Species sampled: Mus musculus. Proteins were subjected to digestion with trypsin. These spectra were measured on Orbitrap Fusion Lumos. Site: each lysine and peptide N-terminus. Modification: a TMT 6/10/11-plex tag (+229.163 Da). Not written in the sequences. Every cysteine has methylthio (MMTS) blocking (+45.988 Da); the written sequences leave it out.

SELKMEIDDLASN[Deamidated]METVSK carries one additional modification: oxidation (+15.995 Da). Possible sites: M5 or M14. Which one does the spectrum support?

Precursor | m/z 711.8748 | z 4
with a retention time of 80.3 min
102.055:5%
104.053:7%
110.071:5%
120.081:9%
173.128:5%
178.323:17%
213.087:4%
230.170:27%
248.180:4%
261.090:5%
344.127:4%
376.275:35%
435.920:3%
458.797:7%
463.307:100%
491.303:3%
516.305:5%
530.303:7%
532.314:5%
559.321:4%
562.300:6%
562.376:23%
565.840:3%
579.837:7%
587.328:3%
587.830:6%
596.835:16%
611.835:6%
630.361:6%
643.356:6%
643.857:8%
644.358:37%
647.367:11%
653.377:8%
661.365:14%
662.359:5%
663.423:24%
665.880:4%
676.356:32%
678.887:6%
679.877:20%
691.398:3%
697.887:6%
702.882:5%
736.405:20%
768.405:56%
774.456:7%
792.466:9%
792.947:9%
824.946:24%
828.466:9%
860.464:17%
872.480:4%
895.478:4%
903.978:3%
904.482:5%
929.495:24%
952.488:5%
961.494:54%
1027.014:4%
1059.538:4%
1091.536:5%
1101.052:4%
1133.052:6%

The site is M5: SELKM[Oxidation]EIDDLASN[Deamidated]METVSK. ion(s): b9(2+) at 768.405, b10(2+) at 824.946 and b13(2+) at 961.494 | fits: M5 | does not fit: M14.

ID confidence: 0.98
Assigned peaks: 376.275: y1, 463.307: y2, 562.376: y3, 663.423: y4, 792.466: y5, 458.797: b4(2+), 532.314: b5(2+), 596.835: b6(2+), 653.377: b7(2+), 768.405: b9(2+), 824.946: b10(2+), 860.464: b11(2+), 903.978: b12(2+), 961.494: b13(2+), 1027.014: b14(2+), 1091.536: b15(2+), 774.456: y5-18, 587.830: b6-18(2+), 952.488: b13-18(2+), 1133.052: b16-18(2+), 261.090: internal ME, 102.055: imm. E, 104.053: imm. M, 230.170: whole tag, 904.482: b12(2+)+i